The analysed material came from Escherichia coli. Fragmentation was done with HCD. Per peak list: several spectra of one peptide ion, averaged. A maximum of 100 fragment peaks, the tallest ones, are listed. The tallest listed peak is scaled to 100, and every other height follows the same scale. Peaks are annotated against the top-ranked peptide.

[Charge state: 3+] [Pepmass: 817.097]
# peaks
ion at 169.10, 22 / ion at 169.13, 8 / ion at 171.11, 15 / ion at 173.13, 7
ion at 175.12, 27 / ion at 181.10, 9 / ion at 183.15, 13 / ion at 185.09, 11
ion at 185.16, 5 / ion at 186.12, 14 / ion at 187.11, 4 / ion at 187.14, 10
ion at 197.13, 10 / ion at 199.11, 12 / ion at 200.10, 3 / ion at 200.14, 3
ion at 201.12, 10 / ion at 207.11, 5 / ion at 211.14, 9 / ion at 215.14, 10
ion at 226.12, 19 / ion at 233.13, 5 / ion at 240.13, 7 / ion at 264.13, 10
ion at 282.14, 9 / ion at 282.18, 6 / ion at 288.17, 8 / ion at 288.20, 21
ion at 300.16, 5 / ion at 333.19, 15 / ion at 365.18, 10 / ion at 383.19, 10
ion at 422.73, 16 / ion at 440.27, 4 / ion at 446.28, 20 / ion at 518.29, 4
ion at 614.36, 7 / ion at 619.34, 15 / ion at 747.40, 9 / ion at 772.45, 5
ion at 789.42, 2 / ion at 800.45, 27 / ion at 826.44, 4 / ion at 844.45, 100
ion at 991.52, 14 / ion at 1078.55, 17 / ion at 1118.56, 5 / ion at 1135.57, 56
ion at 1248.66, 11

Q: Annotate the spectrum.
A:
y1+: 175.12
y2+: 288.20
y4+: 518.29
y5+: 619.34
y6+: 747.40
y7+: 844.45
y7++: 422.73
y8+: 991.52
y9+: 1078.55
y10+: 1135.57
y11+: 1248.66
y7-H2O+: 826.44
PA internal: 169.10
IG internal: 171.11
PT-H2O internal: 181.10
LP-CO internal: 183.15
TI-CO internal: 187.14
TI-H2O internal: 197.13
PT internal: 199.11
LP internal: 211.14
TI internal: 215.14
PQ internal: 226.12
PTT-H2O internal: 282.14
LPA internal: 282.18
PTT internal: 300.16

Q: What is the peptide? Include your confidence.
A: FK(cm)LPAWPTTTIGSFPQTTEIR, 0.99